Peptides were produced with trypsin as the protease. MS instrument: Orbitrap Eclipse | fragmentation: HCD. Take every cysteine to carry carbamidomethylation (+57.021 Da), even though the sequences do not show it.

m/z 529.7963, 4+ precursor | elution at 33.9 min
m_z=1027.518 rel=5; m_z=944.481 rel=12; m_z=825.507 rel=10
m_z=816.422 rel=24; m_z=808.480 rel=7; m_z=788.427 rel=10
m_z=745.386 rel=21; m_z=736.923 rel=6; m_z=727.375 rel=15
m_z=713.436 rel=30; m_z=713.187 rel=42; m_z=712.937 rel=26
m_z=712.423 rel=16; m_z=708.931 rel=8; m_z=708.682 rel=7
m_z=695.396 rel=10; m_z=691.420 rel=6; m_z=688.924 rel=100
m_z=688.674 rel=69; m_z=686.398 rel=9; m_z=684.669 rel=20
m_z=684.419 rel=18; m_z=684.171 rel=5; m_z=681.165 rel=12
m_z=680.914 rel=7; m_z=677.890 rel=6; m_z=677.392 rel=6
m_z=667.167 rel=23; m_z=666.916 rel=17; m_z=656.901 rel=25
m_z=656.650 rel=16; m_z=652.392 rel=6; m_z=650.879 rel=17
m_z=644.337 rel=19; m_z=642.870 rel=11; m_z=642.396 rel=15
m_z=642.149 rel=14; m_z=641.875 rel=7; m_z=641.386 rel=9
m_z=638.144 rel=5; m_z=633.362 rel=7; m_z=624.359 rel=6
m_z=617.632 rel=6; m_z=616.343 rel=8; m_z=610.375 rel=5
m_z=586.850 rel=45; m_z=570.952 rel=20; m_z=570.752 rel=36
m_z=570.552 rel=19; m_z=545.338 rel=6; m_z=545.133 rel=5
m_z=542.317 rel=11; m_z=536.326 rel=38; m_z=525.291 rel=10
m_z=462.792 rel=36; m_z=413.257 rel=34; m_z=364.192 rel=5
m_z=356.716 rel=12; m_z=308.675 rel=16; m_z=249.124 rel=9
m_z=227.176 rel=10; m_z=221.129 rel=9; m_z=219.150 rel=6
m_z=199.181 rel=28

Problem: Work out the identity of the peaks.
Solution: 542.317 (y5), 641.386 (y6), 712.423 (y7), 356.716 (y7 2+), 825.507 (y8), 413.257 (y8 2+), 462.792 (y9 2+), 536.326 (y10 2+), 586.850 (y11 2+), 650.879 (y12 2+), 686.398 (y13 2+), 736.923 (y14 2+), 644.337 (b6), 745.386 (b7), 816.422 (b8), 944.481 (b9), 624.359 (y6-NH3), 695.396 (y7-NH3), 808.480 (y8-NH3), 641.875 (y12-H2O 2+), 677.392 (y13-H2O 2+), 677.890 (y13-NH3 2+), 727.375 (b7-H2O), 364.192 (b7-H2O 2+), 1027.518 (b10-H2O), 616.343 (a6), 788.427 (a8), 525.291 (precursor-H2O 4+)

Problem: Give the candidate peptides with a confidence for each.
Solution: SGERTITAQTFVIAVGGRPR
Probability: 99%

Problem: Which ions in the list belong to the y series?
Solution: y5, y6, y7, y8, y9, y10, y11, y12, y13 and y14.

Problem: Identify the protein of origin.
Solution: Thioredoxin reductase 1, mitochondrial (Trxr1, P91938), residues 249 to 268.

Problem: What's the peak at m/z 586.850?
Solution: At m/z 586.850 the ion is y11 2+, which denotes the last 11 residues (TFVIAVGGRPR), charge 2+.